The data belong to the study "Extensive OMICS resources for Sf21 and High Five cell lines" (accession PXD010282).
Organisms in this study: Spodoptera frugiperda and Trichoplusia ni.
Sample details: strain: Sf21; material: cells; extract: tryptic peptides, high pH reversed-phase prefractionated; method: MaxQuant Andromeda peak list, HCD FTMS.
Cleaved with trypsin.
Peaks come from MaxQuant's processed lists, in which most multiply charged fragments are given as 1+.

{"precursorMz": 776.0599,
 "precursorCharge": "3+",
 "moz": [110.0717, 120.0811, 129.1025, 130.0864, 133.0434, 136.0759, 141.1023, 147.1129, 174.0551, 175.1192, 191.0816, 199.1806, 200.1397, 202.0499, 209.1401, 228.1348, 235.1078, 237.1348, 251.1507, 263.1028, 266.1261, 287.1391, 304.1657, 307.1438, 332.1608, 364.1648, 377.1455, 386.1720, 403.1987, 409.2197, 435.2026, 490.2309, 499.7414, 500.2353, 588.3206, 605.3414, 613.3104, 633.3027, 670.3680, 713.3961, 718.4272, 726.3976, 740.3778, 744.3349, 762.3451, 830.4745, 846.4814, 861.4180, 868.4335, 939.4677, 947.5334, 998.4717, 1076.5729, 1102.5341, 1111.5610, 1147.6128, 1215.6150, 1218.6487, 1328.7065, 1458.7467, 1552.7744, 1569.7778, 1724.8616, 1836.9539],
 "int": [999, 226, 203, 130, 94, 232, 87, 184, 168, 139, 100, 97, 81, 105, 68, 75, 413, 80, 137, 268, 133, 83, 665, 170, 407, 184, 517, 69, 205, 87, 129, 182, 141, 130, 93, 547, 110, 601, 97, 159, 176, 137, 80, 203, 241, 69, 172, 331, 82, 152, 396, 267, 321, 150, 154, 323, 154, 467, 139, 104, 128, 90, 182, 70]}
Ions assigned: y1 (147.1129); y2 (307.1438); y3 (364.1648); y4 (435.2026); y6 (633.3027); y7 (762.3451); y8 (861.4180); y9 (998.4717); y9++ (499.7414); y10 (1111.5610); y13 (1458.7467); y16 (1836.9539); b2 (263.1028); b3 (377.1455); b4 (490.2309); b6 (740.3778); b7 (868.4335); b8 (939.4677); b9 (1102.5341); b10 (1215.6150); b11 (1328.7065); y1-H2O (129.1025); y1-NH3 (130.0864); y7-H2O (744.3349); y14-NH3 (1569.7778); a2 (235.1078); internal NL-CO (200.1397); internal HV-CO (209.1401); internal NL (228.1348); internal HV (237.1348); internal IH (251.1507); internal HQ (266.1261); H immonium (110.0717); F immonium (120.0811); C(cam) immonium (133.0434); Y immonium (136.0759)
Proposed sequence: DFNLIHQAYLLHVEPTAGC[+57.0215]K, 99%
Modifications: carbamidomethylation on C19
Elemental formula: C105H160N28O30S
Precursor mass error: +0.1 ppm
Explained intensity: 57%
Bond coverage: 16 of 19
Protein: GPI inositol-deacylase (LOC118281856, A0A9R0F354)
Residues whose order the peaks leave open: D1-F2, I5-H6, P15-T16